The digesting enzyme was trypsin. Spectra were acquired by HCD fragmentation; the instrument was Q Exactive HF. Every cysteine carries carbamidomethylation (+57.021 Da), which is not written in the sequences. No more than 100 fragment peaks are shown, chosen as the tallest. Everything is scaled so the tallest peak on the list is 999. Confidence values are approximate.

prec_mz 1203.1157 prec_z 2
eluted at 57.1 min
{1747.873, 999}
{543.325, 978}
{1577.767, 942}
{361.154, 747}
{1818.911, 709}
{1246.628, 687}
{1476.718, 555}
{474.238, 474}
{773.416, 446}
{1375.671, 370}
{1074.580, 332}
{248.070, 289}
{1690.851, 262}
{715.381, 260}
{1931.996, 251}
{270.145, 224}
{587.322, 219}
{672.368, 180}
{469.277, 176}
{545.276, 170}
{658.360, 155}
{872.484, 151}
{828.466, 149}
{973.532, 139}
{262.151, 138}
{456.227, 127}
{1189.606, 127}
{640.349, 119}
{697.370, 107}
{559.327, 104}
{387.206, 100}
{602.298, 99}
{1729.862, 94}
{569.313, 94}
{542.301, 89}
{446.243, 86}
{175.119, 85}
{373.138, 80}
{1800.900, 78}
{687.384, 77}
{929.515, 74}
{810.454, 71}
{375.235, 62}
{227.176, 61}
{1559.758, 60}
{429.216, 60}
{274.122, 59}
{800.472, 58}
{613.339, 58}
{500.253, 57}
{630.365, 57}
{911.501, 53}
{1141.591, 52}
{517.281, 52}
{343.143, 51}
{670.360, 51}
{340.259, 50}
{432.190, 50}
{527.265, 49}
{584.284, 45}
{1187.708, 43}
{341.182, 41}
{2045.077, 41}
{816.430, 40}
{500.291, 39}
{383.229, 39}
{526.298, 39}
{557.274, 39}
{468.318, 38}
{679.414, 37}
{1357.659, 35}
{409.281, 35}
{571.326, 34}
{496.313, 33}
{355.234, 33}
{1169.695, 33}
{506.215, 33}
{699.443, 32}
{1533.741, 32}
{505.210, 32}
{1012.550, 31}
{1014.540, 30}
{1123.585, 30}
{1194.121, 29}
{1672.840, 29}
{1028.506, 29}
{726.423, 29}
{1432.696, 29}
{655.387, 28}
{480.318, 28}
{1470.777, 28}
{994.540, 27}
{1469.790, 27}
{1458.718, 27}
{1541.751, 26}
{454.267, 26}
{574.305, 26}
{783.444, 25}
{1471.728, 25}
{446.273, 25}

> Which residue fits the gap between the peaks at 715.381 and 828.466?
The gap equals 113.085 and corresponds to leucine or isoleucine (L/I), which has a residue mass of 113.084.

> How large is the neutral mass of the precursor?
Neutral mass = 2 × (m/z − 1.00728) = 2404.217 Da.

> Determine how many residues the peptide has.
It contains 23 residues.

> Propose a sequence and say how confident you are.
SCLLLAGLTTEGDTTVTEPALSR
Certainty: secure, 99%

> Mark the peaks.
- y17, 1747.873
- y5, 543.325
- y15, 1577.767
- b3, 361.154
- y18, 1818.911
- y12, 1246.628
- y14, 1476.718
- b4, 474.238
- y7, 773.416
- y13, 1375.671
- y10, 1074.580
- b2, 248.070
- y16, 1690.851
- b7, 715.381
- y19, 1931.996
- b5, 587.322
- y6, 672.368
- b6, 658.360
- y8, 872.484
- b8, 828.466
- y9, 973.532
- y2, 262.151
- b4-H2O, 456.227
- y11, 1189.606
- b6-H2O, 640.349
- b7-H2O, 697.370
- a5, 559.327
- int. CLL, 387.206
- y17-H2O, 1729.862
- b5-H2O, 569.313
- a4, 446.243
- y1, 175.119
- y18-H2O, 1800.900
- a7, 687.384
- b9, 929.515
- b8-H2O, 810.454
- y3, 375.235
- int. LL, 227.176
- y15-H2O, 1559.758
- int. CL, 274.122
- a8, 800.472
- a6, 630.365
- b9-H2O, 911.501
- b11-H2O, 1141.591
- b3-H2O, 343.143
- int. LLL, 340.259
- y20, 2045.077
- int. CLLL, 500.291
- y5-NH3, 526.298
- y13-H2O, 1357.659
- int. LLAG, 355.234
- b15, 1533.741
- b10-H2O, 1012.550
- parent-H2O++, 1194.121
- y16-H2O, 1672.840
- b14, 1432.696
- y14-H2O, 1458.718
- y4, 446.273

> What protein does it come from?
3-phosphoshikimate 1-carboxyvinyltransferase (aroA, Q59975), residues 188 to 210.

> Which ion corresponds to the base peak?
The annotation at m/z 1747.873 is y17, which stands for the last 17 residues (GLTTEGDTTVTEPALSR), charge 1+.

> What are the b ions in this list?
b2, b3, b4, b5, b6, b7, b8, b9, b14 and b15.